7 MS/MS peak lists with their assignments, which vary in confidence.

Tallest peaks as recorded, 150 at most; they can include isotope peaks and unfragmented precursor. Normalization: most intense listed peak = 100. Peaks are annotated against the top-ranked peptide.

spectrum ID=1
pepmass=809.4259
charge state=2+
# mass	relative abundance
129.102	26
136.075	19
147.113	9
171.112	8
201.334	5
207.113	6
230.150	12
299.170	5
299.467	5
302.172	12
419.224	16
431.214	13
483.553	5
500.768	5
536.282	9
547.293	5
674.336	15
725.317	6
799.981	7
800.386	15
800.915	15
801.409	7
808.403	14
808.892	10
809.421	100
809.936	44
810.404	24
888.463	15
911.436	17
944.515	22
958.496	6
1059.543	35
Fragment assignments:
m/z 147.11: y1 +K
m/z 419.22: y4 +GTN
m/z 547.29: y5 +Q
m/z 944.52: y9
m/z 1059.54: y10 +D
m/z 431.21: b4
m/z 674.34: b6 +KD
m/z 958.50: b9 +GLN
m/z 536.28: b10^2 +L
m/z 129.10: y1-H2O
m/z 302.17: a3
m/z 800.92: prec-NH3^2
m/z 809.42: prec^2
m/z 171.11: GL internal
m/z 230.15: TK internal
m/z 299.17: LQG internal
m/z 801.41: prec-NH3^2 13C
Leading candidate: [Formyl]-TTVTKDGLNLQGTNK, 40% / TTVT[Formyl]KDGLNLQGTNK, 40% / anything else, 20%
Positional isomers that this scan does not fully resolve.

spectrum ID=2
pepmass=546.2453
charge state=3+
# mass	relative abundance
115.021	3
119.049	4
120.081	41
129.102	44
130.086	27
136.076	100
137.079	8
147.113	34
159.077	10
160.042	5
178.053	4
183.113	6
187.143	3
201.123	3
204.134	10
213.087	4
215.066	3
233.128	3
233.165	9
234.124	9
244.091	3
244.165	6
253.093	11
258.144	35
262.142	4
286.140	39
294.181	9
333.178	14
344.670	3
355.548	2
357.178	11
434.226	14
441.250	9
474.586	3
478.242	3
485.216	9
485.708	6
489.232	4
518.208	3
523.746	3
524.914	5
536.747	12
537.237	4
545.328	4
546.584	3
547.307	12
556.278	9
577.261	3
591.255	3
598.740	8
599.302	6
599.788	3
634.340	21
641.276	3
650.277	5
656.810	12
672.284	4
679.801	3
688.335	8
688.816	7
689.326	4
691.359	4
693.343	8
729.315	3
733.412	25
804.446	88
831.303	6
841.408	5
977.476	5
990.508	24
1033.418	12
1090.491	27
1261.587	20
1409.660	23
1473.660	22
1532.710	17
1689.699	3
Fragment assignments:
m/z 147.11: y1 +K
m/z 294.18: y2 +F
m/z 441.25: y3 +F
m/z 556.28: y4 +D
m/z 693.34: y5 +H
m/z 977.48: y7 +K[Formyl]Q
m/z 1261.59: y9 +HM[Oxidation]
m/z 688.82: y10^2 +D
m/z 1473.66: y11 +P
m/z 598.74: b9^2
m/z 672.28: b10^2 +F
m/z 129.10: y1-H2O
m/z 130.09: y1-NH3
m/z 656.81: y10-CH4SO^2
m/z 679.80: y10-H2O^2
m/z 1409.66: y11-CH4SO
m/z 233.13: a2
m/z 524.91: prec-CH4SO^3
m/z 120.08: imm(F)
m/z 136.08: imm(Y)
m/z 137.08: imm(Y) 13C
Leading candidate: YPDHM[Oxidation]K[Formyl]QHDFFK, 55% / [Formyl]-YPDHM[Oxidation]KQHDFFK, 30% / anything else, 15%
Positional isomers that this scan does not fully resolve.

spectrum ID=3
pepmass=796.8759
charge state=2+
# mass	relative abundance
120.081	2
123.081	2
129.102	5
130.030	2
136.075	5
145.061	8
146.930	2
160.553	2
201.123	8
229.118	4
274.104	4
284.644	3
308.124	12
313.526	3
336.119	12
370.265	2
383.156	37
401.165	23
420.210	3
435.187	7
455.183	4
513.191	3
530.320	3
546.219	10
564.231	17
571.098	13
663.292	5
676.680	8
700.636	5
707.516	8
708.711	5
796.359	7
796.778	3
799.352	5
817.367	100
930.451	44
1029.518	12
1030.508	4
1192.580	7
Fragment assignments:
m/z 420.21: y4
m/z 817.37: y8
m/z 930.45: y9 +I
m/z 1029.52: y10 +V
m/z 1192.58: y11 +Y
m/z 229.12: b2 +EV
m/z 401.17: b3 +D[Carbamidomethyl]
m/z 564.23: b4 +Y
m/z 663.29: b5 +V
m/z 129.10: y1-H2O
m/z 799.35: y8-H2O
m/z 383.16: b3-H2O
m/z 546.22: b4-H2O
m/z 201.12: a2
m/z 274.10: DAS internal
m/z 308.12: D[Carbamidomethyl]Y-CO internal
m/z 336.12: D[Carbamidomethyl]Y internal
m/z 435.19: VD[Carbamidomethyl]Y internal
m/z 513.19: PANDD internal
m/z 136.08: imm(Y)
Leading candidate: EVD[Carbamidomethyl]YVIPANDDASK, 35% / anything else, 65%

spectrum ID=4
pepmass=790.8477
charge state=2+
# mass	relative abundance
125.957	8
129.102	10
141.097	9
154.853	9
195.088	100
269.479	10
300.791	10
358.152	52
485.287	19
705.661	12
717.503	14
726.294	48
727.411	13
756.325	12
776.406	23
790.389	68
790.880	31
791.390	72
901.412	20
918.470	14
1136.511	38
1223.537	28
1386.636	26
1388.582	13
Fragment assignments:
m/z 726.29: y6
m/z 1136.51: y10
m/z 1223.54: y11 +S
m/z 195.09: b2 +GH
m/z 358.15: b3 +Y
m/z 129.10: y1-H2O
Leading candidate: GHYSPAEIN[Deamidated]DDFSK, 75% / anything else, 25%

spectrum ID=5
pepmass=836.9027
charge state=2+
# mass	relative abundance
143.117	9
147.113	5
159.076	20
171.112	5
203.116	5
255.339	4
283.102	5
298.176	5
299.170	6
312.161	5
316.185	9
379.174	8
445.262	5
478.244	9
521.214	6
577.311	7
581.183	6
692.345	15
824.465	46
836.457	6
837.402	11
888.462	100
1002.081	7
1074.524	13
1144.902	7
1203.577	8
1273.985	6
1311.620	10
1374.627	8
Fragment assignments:
m/z 379.17: y3 +GM[Oxidation]R
m/z 478.24: y4 +V
m/z 577.31: y5 +V
m/z 692.35: y6 +D
m/z 888.46: y8 +PV
m/z 1074.52: y9 +E[Carbamidomethyl]
m/z 1203.58: y10 +E
m/z 1374.63: y12 +GN
m/z 171.11: b2 +VA
m/z 299.17: b3 +Q
m/z 824.47: y8-CH4SO
m/z 143.12: a2
Leading candidate: VAQGNEE[Carbamidomethyl]PVDVVGM[Oxidation]R, 75% / anything else, 25%

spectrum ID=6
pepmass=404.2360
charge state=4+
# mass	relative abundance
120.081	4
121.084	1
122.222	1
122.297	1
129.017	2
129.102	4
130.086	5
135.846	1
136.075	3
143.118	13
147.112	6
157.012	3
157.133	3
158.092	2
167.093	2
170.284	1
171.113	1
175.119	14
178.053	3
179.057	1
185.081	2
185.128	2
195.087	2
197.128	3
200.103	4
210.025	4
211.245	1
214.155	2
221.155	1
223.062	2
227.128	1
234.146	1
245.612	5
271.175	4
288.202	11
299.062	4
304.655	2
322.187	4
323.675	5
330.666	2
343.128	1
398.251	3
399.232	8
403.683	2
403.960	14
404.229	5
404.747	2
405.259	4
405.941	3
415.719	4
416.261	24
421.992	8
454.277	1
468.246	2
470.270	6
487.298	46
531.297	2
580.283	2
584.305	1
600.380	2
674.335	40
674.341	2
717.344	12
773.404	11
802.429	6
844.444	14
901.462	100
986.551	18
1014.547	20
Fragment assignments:
m/z 175.12: y1 +R
m/z 288.20: y2 +I
m/z 416.26: y3 +Q
m/z 487.30: y4 +A
m/z 600.38: y5 +I
m/z 185.13: b2 +AL
m/z 322.19: b3 +H
m/z 674.34: b6 +GTH[Carbamidomethyl]
m/z 773.40: b7 +V
m/z 844.44: b8 +A
m/z 901.46: b9 +G
m/z 1014.55: b10 +I
m/z 158.09: y1-NH3
m/z 271.18: y2-NH3
m/z 398.25: y3-H2O
m/z 399.23: y3-NH3
m/z 470.27: y4-NH3
m/z 157.13: a2
m/z 986.55: a10
m/z 143.12: VA-CO internal
m/z 167.09: HG-CO internal
m/z 171.11: VA internal
m/z 195.09: HG internal
m/z 200.10: AQ internal
Leading candidate: ALHGTH[Carbamidomethyl]VAGIIAQIR, 45% / [Carbamidomethyl]-ALHGTHVAGIIAQIR, 25% / anything else, 30%
Positional isomers that this scan does not fully resolve.

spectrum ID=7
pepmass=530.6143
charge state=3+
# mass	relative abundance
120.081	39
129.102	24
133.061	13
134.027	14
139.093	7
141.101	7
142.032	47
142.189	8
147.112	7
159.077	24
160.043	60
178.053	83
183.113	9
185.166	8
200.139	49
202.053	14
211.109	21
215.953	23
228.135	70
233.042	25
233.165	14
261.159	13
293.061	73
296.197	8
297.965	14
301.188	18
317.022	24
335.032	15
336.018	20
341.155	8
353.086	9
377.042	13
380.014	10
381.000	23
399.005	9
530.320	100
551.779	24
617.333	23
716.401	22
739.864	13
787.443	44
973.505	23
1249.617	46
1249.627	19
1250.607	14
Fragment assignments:
m/z 147.11: y1 +K
m/z 716.40: y6
m/z 787.44: y7 +A
m/z 551.78: y9^2 +EE[Carbamidomethyl]
m/z 1249.62: y10 +F
m/z 228.14: b2 +IN
m/z 617.33: b5 +IFE
m/z 973.51: b8 +E[Carbamidomethyl]AV
m/z 129.10: y1-H2O
m/z 211.11: b2-NH3
m/z 200.14: a2
m/z 120.08: imm(F)
Leading candidate: INIFEE[Carbamidomethyl]AVNNNKK, 70% / anything else, 30%

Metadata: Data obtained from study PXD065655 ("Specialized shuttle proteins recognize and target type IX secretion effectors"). Organism of origin: Flavobacterium johnsoniae. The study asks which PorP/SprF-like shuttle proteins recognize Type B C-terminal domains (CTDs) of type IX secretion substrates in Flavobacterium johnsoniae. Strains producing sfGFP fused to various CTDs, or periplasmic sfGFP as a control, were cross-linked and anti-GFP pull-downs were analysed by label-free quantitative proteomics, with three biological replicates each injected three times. The peptides result from digestion with trypsin. Recorded on Q Exactive Plus. Fragment m/z values are singly charged equivalents where a charge could be assigned, and as recorded otherwise.